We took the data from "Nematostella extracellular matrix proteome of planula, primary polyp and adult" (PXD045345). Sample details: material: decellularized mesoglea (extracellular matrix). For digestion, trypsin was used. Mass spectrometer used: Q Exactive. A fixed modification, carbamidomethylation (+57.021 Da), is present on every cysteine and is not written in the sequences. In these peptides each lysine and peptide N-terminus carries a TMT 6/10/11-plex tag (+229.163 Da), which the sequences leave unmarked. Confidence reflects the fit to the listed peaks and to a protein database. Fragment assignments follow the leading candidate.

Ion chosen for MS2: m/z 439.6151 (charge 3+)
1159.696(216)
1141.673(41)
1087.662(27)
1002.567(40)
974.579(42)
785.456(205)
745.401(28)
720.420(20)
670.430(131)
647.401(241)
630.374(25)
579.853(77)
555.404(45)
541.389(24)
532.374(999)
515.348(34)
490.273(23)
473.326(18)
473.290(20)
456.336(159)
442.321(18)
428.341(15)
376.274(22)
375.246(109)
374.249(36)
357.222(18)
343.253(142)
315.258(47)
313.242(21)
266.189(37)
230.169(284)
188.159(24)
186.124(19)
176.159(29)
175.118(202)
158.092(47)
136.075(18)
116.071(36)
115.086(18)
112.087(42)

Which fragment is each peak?
- y1, 175.118
- y2, 532.374
- y3, 647.401
- y6, 974.579
- b1, 343.253
- b2, 456.336
- b3, 555.404
- b4, 670.430
- b5, 785.456
- y1-NH3, 158.092
- y2-NH3, 515.348
- y3-NH3, 630.374
- y4-NH3, 745.401
- a1, 315.258
- a2, 428.341
- int. DK, 473.290
- R-NH3 immonium, 112.087
- intact tag, 230.169

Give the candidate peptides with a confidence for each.
LLVDDKR 0.99

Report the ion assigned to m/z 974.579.
m/z 974.579, ion y6, the last 6 residues (LVDDKR), charge 1+.